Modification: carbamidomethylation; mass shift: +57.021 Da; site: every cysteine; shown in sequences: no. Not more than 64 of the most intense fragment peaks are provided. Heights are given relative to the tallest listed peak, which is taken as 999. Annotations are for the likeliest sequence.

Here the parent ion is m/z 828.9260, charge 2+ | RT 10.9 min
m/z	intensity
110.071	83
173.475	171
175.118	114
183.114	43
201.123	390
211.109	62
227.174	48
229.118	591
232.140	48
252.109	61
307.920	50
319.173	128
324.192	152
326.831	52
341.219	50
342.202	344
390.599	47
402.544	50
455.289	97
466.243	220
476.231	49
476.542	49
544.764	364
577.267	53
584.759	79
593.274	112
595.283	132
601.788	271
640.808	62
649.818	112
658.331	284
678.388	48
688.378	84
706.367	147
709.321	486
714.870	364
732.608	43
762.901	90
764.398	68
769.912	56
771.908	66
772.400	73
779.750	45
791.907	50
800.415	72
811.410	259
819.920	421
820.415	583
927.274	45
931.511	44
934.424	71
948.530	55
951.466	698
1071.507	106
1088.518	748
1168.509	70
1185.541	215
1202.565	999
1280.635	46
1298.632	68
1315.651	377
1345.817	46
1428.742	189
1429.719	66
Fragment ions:
175.118  y1
232.140  y2
319.173  y3
466.243  y4
595.283  y5
709.321  y6
951.466  y7
476.231  y7++
1088.518  y8
544.764  y8++
1202.565  y9
601.788  y9++
1315.651  y10
658.331  y10++
1428.742  y11
714.870  y11++
764.398  y12++
229.118  b2
342.202  b3
455.289  b4
948.530  b7
577.267  y5-H2O
934.424  y7-NH3
1071.507  y8-NH3
1185.541  y9-NH3
593.274  y9-NH3++
1298.632  y10-NH3
649.818  y10-NH3++
706.367  y11-NH3++
211.109  b2-H2O
324.192  b3-H2O
688.378  b6-H2O
931.511  b7-NH3
201.123  a2
819.920  precursor-H2O++
820.415  precursor-NH3++
227.174  internal-LL
252.109  internal-NH
341.219  internal-LLN
110.071  imm H
Best hit: EVLLNHK(gg)NEFSGR [very strong]
Elemental formula: C71H113N23O23
Monoisotopic mass: 1655.8380 Da
Precursor error: -0.3 ppm
Intensity explained: 85%
Bonds covered: 12 of 12
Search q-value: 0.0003
Protein: Cytochrome P450 2E1 (Cyp2e1, Q05421)
Residues: 88-100
Species: Mus musculus
Order not shown by the fragments: none

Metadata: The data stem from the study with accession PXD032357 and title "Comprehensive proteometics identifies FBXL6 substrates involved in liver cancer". The sample was sourced from Mus musculus. The sample: material: liver tissue; health: normal tissue. Digestion enzyme: trypsin. Mass spectrometer: Orbitrap Fusion. Fragmentation method: HCD.